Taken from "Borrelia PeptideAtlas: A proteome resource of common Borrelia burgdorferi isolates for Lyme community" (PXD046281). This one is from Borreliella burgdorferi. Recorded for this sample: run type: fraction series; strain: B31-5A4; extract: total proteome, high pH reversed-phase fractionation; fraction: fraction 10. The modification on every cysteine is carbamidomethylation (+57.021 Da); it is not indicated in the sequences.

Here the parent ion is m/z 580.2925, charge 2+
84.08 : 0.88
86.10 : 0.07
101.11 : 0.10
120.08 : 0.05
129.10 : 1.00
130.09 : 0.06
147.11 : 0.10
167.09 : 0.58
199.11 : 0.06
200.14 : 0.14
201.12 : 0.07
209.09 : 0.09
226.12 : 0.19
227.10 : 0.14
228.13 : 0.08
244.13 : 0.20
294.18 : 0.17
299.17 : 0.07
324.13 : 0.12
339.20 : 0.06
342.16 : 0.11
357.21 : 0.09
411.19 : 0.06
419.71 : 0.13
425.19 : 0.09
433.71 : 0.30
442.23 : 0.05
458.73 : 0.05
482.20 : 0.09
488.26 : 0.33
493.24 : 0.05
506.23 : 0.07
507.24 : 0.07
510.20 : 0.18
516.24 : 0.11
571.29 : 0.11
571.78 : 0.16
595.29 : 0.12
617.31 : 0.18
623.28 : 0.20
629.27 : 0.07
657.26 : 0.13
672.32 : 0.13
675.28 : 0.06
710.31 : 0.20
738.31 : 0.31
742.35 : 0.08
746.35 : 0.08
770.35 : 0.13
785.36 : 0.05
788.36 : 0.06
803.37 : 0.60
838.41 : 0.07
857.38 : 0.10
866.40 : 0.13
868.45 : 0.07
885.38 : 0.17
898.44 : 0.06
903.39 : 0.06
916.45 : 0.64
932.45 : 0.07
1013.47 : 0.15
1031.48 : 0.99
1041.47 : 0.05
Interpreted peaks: 84.08 imm(K-NH3), 86.10 imm(L/I), 101.11 a1, 120.08 imm(F), 129.10 y1-H2O, 130.09 y1-NH3, 147.11 y1, 226.12 b2-H2O, 227.10 b2-NH3, 244.13 b2, 294.18 y2, 425.19 b7-NH3^2+, 433.71 b7^2+, 458.73 y7^2+, 507.24 b8^2+, 516.24 y8^2+, 571.29 precursor-H2O^2+, 571.78 precursor-NH3^2+, 770.35 y6-H2O, 788.36 y6, 838.41 a7, 866.40 b7, 898.44 y7-H2O, 916.45 y7, 1013.47 b8, 1031.48 y8
Best candidate: KDKS[Phospho]DIVFK
Estimated probability: 99%
Mods: phosphorylation on S4
Precursor mass error: +1.6 ppm
Intensity explained: 54%
Bond coverage: 5 of 8
Order taken from the database: S4-V7